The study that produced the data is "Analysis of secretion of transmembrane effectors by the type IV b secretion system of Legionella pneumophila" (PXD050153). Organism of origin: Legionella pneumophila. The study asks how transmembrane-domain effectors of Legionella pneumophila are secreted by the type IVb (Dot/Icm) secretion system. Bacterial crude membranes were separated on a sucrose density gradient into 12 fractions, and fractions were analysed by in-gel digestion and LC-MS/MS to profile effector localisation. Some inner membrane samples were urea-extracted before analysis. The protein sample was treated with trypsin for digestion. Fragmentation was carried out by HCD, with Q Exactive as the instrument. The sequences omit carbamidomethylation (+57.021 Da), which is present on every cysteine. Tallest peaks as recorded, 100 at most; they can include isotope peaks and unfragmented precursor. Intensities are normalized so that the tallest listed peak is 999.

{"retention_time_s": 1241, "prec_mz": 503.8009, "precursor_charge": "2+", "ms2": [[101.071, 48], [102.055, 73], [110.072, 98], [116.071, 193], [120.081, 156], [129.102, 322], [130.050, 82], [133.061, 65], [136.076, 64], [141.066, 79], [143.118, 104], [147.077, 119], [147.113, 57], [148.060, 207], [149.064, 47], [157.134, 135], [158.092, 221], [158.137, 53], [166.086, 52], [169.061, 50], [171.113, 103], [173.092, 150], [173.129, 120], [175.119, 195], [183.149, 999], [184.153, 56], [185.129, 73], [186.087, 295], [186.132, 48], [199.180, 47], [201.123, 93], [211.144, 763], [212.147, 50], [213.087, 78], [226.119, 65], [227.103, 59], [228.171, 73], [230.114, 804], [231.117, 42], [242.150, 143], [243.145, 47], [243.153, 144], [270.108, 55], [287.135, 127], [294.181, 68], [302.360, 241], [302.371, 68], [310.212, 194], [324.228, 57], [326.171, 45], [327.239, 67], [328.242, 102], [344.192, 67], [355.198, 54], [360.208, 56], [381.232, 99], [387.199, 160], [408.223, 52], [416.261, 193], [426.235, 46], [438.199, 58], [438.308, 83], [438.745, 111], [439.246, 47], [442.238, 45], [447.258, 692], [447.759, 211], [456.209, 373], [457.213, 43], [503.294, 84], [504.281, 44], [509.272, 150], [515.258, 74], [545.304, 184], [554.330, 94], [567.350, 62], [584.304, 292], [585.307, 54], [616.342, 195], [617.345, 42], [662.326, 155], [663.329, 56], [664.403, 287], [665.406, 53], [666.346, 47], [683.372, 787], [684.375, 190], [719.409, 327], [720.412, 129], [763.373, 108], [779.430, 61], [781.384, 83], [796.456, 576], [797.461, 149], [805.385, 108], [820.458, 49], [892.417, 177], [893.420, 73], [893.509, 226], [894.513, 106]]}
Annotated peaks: 133.061 y1+ +N, 230.114 y2+ +P, 456.209 y4+ +PE, 584.304 y5+ +K, 683.372 y6+ +V, 796.456 y7+ +L, 893.509 y8+ +P, 447.258 y8++, 211.144 b2+ +IP, 324.228 b3+ +L, 213.087 y2-NH3+, 438.199 y4-H2O+, 666.346 y6-NH3+, 779.430 y7-NH3+, 438.745 y8-NH3++, 183.149 a2+, 227.103 int. PE, 228.171 int. VK, 310.212 int. PLV, 355.198 int. KPE, 438.308 int. PLVK, 664.403 int. PLVKPE, 102.055 E immonium, 184.153 a2+ isotope, 212.147 b2+ isotope, 231.117 y2+ isotope, 439.246 y8-NH3++ isotope, 447.759 y8++ isotope, 457.213 y4+ isotope, 585.307 y5+ isotope, 665.406 int. PLVKPE isotope, 684.375 y6+ isotope, 797.461 y7+ isotope, 894.513 y8+ isotope
Possible identities:
* IPLVKPEPN [confident]
Elemental formula: C47H79N11O13 | Mass error: +1.4 ppm | Neutral mass: 1005.587 Da | Peptide ends: one end was not made by the enzyme